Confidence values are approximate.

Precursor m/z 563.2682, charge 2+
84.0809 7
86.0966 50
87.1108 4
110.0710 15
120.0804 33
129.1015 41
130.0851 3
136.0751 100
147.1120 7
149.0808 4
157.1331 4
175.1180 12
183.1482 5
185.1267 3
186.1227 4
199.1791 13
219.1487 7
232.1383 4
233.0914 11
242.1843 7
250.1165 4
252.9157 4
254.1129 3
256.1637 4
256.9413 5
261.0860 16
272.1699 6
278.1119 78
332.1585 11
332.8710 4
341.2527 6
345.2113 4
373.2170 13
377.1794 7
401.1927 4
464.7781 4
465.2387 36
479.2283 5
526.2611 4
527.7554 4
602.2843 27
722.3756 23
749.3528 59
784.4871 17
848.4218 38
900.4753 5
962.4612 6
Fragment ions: y1 +R (175.12) | y2 +P (272.17) | y3 +T (373.22) | y5 +ND (602.28) | y6 +F (749.35) | y7 +V (848.42) | y8 +N (962.46) | b2 +YN (278.11) | b3 +V (377.18) | b2-NH3 (261.09) | a2 (250.12) | imm. F (120.08) | imm. Y (136.08)
Proposed peptides:
  YNVFNDTPR - very high, 99%
Modified residues: none | Calculated mass: 1124.5251 Da | Mass error: -2.9 ppm | Intensity explained: 54% | Bond coverage: 7 of 8 | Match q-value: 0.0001 | Source protein: Nucleoporin POM152 (POM152, P39685) | Neutral mass: 1124.522 Da | Order not shown by the fragments: N5-D6

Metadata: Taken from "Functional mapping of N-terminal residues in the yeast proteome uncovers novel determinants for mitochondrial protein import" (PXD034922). Biological source: Saccharomyces cerevisiae. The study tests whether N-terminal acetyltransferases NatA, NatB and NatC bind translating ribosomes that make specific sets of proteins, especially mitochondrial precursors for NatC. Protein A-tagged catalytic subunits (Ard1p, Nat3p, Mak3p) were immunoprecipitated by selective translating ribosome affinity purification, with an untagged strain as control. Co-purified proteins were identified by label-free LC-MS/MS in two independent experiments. Sample conditions: strain: BY4741; material: cells; genotype: NAT3-protein A tagged; treatment: bait Nat3p (NatB); extract: IgG affinity purification of translating ribosomes (sel-TRAP). Proteolysis: trypsin. Fragmentation was carried out by HCD, with Q Exactive as the instrument.